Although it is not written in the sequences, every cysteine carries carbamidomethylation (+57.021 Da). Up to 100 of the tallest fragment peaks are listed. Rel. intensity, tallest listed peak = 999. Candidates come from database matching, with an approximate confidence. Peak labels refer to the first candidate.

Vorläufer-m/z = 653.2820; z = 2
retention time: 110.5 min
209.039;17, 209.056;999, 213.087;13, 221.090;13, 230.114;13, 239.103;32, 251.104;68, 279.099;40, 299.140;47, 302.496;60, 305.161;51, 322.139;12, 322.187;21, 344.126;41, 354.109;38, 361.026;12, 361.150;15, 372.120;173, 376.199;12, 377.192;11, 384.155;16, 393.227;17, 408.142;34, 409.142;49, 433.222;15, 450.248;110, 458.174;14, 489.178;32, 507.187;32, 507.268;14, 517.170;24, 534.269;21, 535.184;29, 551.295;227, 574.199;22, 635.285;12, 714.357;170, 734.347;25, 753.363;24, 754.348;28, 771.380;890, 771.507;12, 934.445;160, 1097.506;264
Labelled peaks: 209.06 (b2), 230.11 (internal-TGA), 305.16 (y2-NH3), 322.14 (internal-GYT), 322.19 (y2), 344.13 (a3), 354.11 (b3-H2O), 372.12 (b3), 376.20 (y3-NH3), 377.19 (y7-H2O(2+)), 384.16 (internal-GYY), 393.23 (y3), 433.22 (y4-NH3), 450.25 (y4), 507.19 (a4), 517.17 (b4-H2O), 534.27 (y5-NH3), 535.18 (b4), 551.30 (y5), 574.20 (b5-H2O), 714.36 (y6), 753.36 (y7-H2O), 754.35 (y7-NH3), 771.38 (y7), 934.45 (y8), 1097.51 (y9)
Potential peptides:
- EGYYGYTGAFR plus a sodium ion in place of a proton (+21.982 Da), site not determined (confidence 0.90)
From protein: Serotransferrin (TF, P02787)
Protein positions: 531-541
Protein's organism: Homo sapiens

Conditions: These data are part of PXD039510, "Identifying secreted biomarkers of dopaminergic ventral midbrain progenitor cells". Sample: Homo sapiens. The protein sample was treated with trypsin for digestion. Fragmentation type: HCD.